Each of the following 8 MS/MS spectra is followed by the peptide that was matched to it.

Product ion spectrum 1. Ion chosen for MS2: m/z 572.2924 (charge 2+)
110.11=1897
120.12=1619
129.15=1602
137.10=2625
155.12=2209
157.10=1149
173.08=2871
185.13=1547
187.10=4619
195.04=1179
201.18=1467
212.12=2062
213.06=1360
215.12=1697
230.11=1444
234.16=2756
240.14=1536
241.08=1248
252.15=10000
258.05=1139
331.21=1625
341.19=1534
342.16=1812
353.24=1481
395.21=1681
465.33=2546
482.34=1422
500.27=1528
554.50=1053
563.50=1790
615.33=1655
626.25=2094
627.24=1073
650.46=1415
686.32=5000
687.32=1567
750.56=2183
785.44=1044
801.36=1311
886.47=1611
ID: QETVADFTPK[+8.0142]
Conf.: 0.99
Formula: C44[13C]6H78N10[15N]2O18 | Calculated monoisotopic mass: 1142.5699 Da | Protein: Pre-mRNA-processing factor 40 homolog A (PRPF40A, O75400)
Explained peaks: y1 +K[+8.0142] 155.12; y2 +P 252.15; y3 +T 353.24; y4 +F 500.27; y5 +D 615.33; y6 +A 686.32; y7 +V 785.44; y8 +T 886.47; b2 +QE 258.05; y1-H2O 137.10; y2-H2O 234.16; b2-H2O 240.14; b3-H2O 341.19; b3-NH3 342.16; b6-H2O 626.25; a2 230.11; a3 331.21; precursor-H2O^2 563.50; imm. F 120.12; y6 iso1 687.32

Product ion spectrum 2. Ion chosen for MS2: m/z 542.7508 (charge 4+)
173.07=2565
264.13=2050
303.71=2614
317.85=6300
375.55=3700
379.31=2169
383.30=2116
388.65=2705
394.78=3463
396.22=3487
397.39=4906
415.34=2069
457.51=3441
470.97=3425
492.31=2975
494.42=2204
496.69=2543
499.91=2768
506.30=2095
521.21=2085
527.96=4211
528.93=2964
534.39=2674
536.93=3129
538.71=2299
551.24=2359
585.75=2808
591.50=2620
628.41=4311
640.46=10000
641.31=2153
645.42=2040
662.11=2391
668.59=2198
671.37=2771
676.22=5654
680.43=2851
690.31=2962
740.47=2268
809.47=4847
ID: R[+10.0083]PK[+8.0142]PHC[+57.0215]FNC[+57.0215]GSEEHQMK[+8.0142]
Conf.: 0.99
Formula: C70[13C]18H136N22[15N]8O27S3 | Calculated monoisotopic mass: 2166.9720 Da | Protein: Zinc finger CCHC domain-containing protein 8 (ZCCHC8, Q6NZY4)
Explained peaks: y4 551.24; b2 +R[+10.0083]P 264.13; b5^2 +K[+8.0142]PH 317.85; b14^3 585.75; y3-H2O 396.22; b3-NH3 383.30; b11-H2O^2 671.37; y5 or b11^2 680.43; y6 or b13^2 809.47

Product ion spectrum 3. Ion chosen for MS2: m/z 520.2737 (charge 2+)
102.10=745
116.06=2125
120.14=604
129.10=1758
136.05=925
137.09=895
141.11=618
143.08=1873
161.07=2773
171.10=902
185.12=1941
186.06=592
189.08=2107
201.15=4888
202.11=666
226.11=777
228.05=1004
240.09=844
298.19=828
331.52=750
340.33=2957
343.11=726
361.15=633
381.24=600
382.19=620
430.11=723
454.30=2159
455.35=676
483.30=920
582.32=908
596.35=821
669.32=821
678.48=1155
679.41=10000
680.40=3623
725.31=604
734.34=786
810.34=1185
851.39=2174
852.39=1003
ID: STGDPQGVIR[+10.0083]
Conf.: 0.99
Formula: C36[13C]6H72N10[15N]4O16 | Calculated monoisotopic mass: 1038.5333 Da | Protein: Tyrosine-protein kinase BTK (BTK, Q06187)
Explained peaks: y1 +R[+10.0083] 185.12; y2 +I 298.19; y4 +GV 454.30; y5 +Q 582.32; y6 +P 679.41; y6^2 340.33; y8 +GD 851.39; b2 +ST 189.08; b4 +GD 361.15; b2-H2O 171.10; b3-H2O 228.05; b4-H2O 343.11; b8-NH3 725.31; a2 161.07; a5 430.11; y4 iso1 455.35; y6 iso1 680.40; y8 iso1 852.39

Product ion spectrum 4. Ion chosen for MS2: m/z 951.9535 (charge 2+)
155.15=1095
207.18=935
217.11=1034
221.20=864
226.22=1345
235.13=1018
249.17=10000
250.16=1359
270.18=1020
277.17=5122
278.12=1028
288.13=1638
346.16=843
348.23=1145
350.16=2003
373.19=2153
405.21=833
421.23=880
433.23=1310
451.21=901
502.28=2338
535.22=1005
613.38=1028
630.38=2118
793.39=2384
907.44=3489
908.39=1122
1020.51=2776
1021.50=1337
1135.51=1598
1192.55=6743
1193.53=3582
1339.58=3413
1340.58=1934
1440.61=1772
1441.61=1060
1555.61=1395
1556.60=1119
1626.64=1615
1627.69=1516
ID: IYADTFGDINYQEFAK[+8.0142]
Conf.: 0.99
Formula: C82[13C]6H123N17[15N]2O28 | Calculated monoisotopic mass: 1901.8927 Da | Protein: 116 kDa U5 small nuclear ribonucleoprotein component (EFTUD2, Q15029)
Explained peaks: y1 +K[+8.0142] 155.15; y2 +A 226.22; y3 +F 373.19; y4 +E 502.28; y5 +Q 630.38; y6 +Y 793.39; y7 +N 907.44; y8 +I 1020.51; y9 +D 1135.51; y10 +G 1192.55; y11 +F 1339.58; y12 +T 1440.61; y13 +D 1555.61; y14 +A 1626.64; b2 +IY 277.17; b3 +A 348.23; y5-NH3 613.38; a2 249.17; y7 iso1 908.39; y8 iso1 1021.50; y10 iso1 1193.53; y11 iso1 1340.58; y12 iso1 1441.61; y13 iso1 1556.60; y14 iso1 1627.69

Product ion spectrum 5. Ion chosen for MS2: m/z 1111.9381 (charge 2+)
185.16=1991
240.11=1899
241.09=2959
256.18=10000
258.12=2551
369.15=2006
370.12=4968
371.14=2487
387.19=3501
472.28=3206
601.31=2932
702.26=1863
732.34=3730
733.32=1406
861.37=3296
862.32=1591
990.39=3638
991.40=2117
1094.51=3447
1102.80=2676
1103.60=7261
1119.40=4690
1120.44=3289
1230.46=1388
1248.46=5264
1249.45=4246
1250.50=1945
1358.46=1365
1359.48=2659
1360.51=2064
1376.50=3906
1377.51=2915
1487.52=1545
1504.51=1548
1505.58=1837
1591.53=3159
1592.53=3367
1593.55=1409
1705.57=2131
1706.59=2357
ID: QEEMNSQQEEEEMETDAR[+10.0083]
Conf.: 0.99
Formula: C78[13C]6H133N21[15N]4O41S2 | Calculated monoisotopic mass: 2221.8615 Da | Protein: Splicing factor 3B subunit 2 (SF3B2, Q13435)
Explained peaks: y1 +R[+10.0083] 185.16; y2 +A 256.18; y3 +D 371.14; y4 +T 472.28; y5 +E 601.31; y6 +M 732.34; y7 +E 861.37; y8 +E 990.39; y9 +E 1119.40; y10 +E 1248.46; y11 +Q 1376.50; y12 +Q 1504.51; y13 +S 1591.53; y14 +N 1705.57; b2 +QE 258.12; b3 +E 387.19; y10-H2O 1230.46; y11-H2O 1358.46; y11-NH3 1359.48; y12-NH3 1487.52; b2-H2O 240.11; b2-NH3 241.09; b3-H2O 369.15; b3-NH3 370.12; b6-NH3 702.26; precursor-H2O^2 1102.80; y6 iso1 733.32; y7 iso1 862.32; y8 iso1 991.40; y9 iso1 1120.44; y10 iso1 1249.45; y11-NH3 iso1 1360.51; y11 iso1 1377.51; y13 iso1 1592.53; y14 iso1 1706.59

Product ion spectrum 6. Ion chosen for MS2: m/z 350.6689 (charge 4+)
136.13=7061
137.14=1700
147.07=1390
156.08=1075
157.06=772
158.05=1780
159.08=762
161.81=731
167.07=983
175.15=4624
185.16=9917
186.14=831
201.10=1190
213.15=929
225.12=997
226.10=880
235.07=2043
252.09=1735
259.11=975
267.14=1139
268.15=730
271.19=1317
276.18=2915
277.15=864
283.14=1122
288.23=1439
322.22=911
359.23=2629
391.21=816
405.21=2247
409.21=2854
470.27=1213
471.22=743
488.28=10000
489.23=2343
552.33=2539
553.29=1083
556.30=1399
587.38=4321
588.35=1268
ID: YNHPQGFFSHR[+10.0083]
Conf.: 0.98
Formula: C58[13C]6H84N16[15N]4O16 | Calculated monoisotopic mass: 1398.6457 Da | Protein: THO complex subunit 5 (THOC5, Q13769)
Explained peaks: y1 +R[+10.0083] 185.16; y2 +H 322.22; y2^2 161.81; y3 +S 409.21; y4 +F 556.30; y3-H2O 391.21; imm. Y 136.13

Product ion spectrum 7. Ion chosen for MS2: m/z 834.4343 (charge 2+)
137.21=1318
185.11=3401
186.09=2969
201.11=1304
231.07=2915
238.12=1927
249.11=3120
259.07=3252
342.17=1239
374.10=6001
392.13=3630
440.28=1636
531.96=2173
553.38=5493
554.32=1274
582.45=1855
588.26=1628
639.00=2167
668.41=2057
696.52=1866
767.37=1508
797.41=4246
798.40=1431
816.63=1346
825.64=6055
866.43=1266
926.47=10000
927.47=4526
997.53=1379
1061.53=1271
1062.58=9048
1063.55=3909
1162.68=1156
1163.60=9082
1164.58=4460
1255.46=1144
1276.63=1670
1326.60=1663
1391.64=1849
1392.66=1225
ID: EFDLTK[+8.0142]EEDLAALR[+10.0083]
Conf.: 0.99
Formula: C60[13C]12H116N12[15N]6O26 | Calculated monoisotopic mass: 1666.8533 Da | Protein: Dynamin-like GTPase OPA1, mitochondrial (OPA1, O60313)
Explained peaks: y1 +R[+10.0083] 185.11; y4 +AAL 440.28; y5 +L 553.38; y6 +D 668.41; y7 +E 797.41; y8 +E 926.47; y9 +K[+8.0142] 1062.58; y9^2 531.96; y10 +T 1163.60; y10^2 582.45; y11 +L 1276.63; y11^2 639.00; y12 +D 1391.64; y12^2 696.52; b3 +EFD 392.13; b2-H2O 259.07; b3-H2O 374.10; b5-H2O 588.26; a2 249.11; precursor-H2O^2 825.64; y5 iso1 554.32; y7 iso1 798.40; y8 iso1 927.47; y9 iso1 1063.55; y10 iso1 1164.58; y12 iso1 1392.66

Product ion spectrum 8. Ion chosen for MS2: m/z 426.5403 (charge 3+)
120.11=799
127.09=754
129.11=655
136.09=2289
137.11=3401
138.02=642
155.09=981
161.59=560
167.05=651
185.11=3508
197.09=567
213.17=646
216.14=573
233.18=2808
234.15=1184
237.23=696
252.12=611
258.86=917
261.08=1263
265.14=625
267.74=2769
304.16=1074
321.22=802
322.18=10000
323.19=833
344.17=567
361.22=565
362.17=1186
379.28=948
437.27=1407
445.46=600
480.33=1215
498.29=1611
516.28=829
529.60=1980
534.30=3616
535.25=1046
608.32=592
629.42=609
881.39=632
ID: K[+8.0142]PYTMDPDHR[+10.0083]
Conf.: 0.99
Formula: C42[13C]12H82N10[15N]6O17S | Calculated monoisotopic mass: 1276.5989 Da | Protein: AP-3 complex subunit beta-1 (AP3B1, O00203)
Explained peaks: y1 +R[+10.0083] 185.11; y2 +H 322.18; y2^2 161.59; y3 +D 437.27; y4 +P 534.30; y4^2 267.74; y6^3 +MD 261.08; y7 +T 881.39; b4 498.29; b5 +M 629.42; y1-H2O 167.05; y2-H2O 304.16; y4-H2O 516.28; b2-H2O 216.14; b3-H2O 379.28; b4-H2O 480.33; imm. Y 136.09; y4 iso1 535.25

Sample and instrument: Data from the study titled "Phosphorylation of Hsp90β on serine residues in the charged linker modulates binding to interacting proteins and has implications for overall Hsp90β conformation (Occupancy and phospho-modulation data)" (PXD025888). The sample material stems from Homo sapiens. Instrument of acquisition: Orbitrap Fusion. Fragment tolerance: 0.5 m/z.